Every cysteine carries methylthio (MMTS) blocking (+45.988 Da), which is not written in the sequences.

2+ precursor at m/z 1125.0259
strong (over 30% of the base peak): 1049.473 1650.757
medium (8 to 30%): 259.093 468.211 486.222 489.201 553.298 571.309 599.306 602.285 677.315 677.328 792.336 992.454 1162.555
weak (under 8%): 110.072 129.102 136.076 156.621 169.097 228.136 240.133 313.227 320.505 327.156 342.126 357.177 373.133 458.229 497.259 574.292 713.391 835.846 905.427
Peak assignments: 129.10 (y1-18); 228.14 (internal LGG); 259.09 (b2); 357.18 (internal ELGG); 373.13 (internal QED); 468.21 (b5-18); 486.22 (b5); 489.20 (internal PEDF); 571.31 (a6); 599.31 (b6); 602.29 (internal PEDFL); 677.32 (y6); 792.34 (y7); 905.43 (y8); 992.45 (y9); 1049.47 (y10); 1162.56 (y11); 1650.76 (y15)
Hits:
  EELGGLPEDFLGSLDTQEDGK (probable, 90%)
Formula: C96H149N23O39 | Monoisotopic mass: 2248.0383 Da | Precursor mass error: -0.5 ppm | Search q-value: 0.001 | Source protein: Thimet oligopeptidase (Thop1, A0AAD8CK56) | Location: 196-216 | Neutral mass: 2248.037 Da | Stretches of unproven order: L3-G5, P7-F10, T16-K21

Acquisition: Taxon: Acipenser baerii. Digestion of the proteins employed trypsin. Acquisition instrument: Orbitrap Exploris 480.